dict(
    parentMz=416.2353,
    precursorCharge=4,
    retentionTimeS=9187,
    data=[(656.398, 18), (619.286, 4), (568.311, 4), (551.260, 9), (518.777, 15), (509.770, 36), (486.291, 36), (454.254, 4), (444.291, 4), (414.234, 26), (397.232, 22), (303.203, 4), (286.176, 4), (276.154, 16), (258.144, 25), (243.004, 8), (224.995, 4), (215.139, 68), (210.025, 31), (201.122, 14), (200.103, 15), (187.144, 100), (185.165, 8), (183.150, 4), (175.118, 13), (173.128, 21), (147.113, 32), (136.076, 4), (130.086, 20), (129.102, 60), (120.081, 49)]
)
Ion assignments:
  147.113 y1 +K
  276.154 y2 +E
  486.291 y4 +PI
  656.398 y6 +GL
  397.232 y7^2 +H
  454.254 y8^2 +N
  518.777 y9^2 +E
  568.311 y10^2 +V
  215.139 b2 +TI
  286.176 b3 +A
  414.234 b4 +Q
  129.102 y1-18
  130.086 y1-17
  258.144 y2-18
  509.770 y9-18^2
  187.144 a2
  200.103 AQ internal
Best candidate: TIAQLVENHGLPIEK [confident, 99%]
Molecular formula: C74H124N20O23; Intensity explained: 74%; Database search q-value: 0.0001; Taxon: Pseudomonas putida; Neutral mass: 1660.912 Da; Residues the ladder does not order: T1-I2, G10-L11, P12-I13

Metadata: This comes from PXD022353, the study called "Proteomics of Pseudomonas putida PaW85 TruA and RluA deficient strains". The sample originates from Pseudomonas putida KT2440. Experimental condition: strain: PaW85 (KT2440 isogenic); material: whole cells; genotype: wild type; medium: M9 glucose + casamino acids; time: mid-log phase. Proteins were proteolysed with trypsin. Recorded on LTQ Orbitrap XL.